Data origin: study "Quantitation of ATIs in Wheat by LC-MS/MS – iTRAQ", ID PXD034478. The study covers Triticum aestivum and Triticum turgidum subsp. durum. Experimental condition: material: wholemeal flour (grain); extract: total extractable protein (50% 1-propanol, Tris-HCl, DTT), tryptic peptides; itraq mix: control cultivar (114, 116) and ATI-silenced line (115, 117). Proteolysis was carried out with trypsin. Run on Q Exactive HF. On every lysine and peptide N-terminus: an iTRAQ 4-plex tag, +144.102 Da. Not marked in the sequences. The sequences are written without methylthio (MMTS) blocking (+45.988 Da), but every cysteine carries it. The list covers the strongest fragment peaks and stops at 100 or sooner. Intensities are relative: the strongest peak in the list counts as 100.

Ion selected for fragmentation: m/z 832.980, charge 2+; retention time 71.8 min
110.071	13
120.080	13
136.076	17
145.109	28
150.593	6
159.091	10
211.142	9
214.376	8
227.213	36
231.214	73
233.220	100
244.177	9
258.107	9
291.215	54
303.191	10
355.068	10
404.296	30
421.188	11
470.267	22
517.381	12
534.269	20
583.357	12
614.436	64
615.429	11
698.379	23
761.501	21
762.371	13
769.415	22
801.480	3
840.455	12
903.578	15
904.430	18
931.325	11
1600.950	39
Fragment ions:
291.22	y1
404.30	y2
517.38	y3
614.44	y4
761.50	y5
903.58	y7
421.19	b2
534.27	b3
762.37	b5
583.36	b4-CH4SO
698.38	b5-CH4SO
769.42	b6-CH4SO
840.46	b7-CH4SO
258.11	DAA internal
120.08	immonium F
145.11	whole tag
Best match: M[+15.9949]ELIDAAFPLLK (confidence 99%)
Modified residues: oxidation on M1
Formula: C72[13C]6H129N15[15N]2O20S
Monoisotopic mass: 1663.9463 Da
Intensity explained: 47%
Backbone bonds with an ion: 8 of 11
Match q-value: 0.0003